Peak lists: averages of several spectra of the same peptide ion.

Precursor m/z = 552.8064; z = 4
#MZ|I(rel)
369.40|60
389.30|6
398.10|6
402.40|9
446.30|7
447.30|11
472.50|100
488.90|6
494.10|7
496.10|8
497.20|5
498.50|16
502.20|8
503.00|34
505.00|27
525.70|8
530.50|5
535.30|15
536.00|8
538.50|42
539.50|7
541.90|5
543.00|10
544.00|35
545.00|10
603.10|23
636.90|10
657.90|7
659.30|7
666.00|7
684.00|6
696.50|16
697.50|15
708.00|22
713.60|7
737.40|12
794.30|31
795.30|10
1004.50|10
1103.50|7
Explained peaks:
* 472.50 = y13^3+
* 369.40 = y3
* 503.00 = b9^2+
* 794.30 = b7
* 505.00 = y9^2+
* 603.10 = y11^2+
* 708.00 = y13^2+
* 696.50 = y6
* 636.90 = y18^3+
* 795.30 = b7 isotope
* 1004.50 = b9
* 402.40 = y11^3+
* 446.30 = b8^2+
* 1103.50 = b10
* 684.00 = b13-18^2+
Peptide: NWSHLGVPIVPPSQQAKPPR [very high]
Mods: none
Formula: C101H158N30O26
Theoretical neutral mass: 2207.1964 Da
Share of listed intensity explained: 58%
Order not shown by the fragments: N1-W2, S3-V7, P12-Q14, Q15-K17, P18-R20

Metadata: In terms of species, the sample is from Rattus norvegicus. Fragmentation mode: CID. Fragment tolerance: 0.5 m/z.